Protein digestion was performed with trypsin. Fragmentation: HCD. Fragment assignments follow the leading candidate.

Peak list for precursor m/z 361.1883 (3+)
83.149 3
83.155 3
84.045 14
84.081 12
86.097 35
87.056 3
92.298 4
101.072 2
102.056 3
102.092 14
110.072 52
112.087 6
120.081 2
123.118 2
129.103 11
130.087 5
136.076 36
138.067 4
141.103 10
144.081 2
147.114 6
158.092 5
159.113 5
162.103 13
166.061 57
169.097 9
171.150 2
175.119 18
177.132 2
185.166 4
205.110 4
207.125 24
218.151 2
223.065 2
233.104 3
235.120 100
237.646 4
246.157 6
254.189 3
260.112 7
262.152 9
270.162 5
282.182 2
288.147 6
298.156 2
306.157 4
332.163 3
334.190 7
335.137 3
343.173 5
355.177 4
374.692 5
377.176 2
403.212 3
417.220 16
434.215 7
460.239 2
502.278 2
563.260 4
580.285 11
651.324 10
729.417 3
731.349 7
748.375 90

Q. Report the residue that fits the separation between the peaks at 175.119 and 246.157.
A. The two peaks differ by 71.038; this matches alanine (A), residue mass 71.037.

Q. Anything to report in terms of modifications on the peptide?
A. No, nothing to report.

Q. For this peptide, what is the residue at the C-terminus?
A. Arginine [R].

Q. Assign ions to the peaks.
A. [(175.119, "y1 +R"), (246.157, "y2 +A"), (417.220, "y4 +GN"), (580.285, "y5 +Y"), (651.324, "y6 +A"), (748.375, "y7 +P"), (374.692, "y7++"), (334.190, "b3 +VPH"), (502.278, "b5 +PA"), (158.092, "y1-NH3"), (343.173, "y3-NH3"), (563.260, "y5-NH3"), (731.349, "y7-NH3"), (306.157, "int. HPA"), (332.163, "int. PAY"), (335.137, "int. YGN"), (403.212, "int. PHPA"), (87.056, "imm N"), (110.072, "imm H"), (112.087, "imm R-NH3"), (136.076, "imm Y")]

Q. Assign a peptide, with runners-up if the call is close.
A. VPHPAYGNAR
Estimated confidence: secure, 99%

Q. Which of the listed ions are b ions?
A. b3 and b5.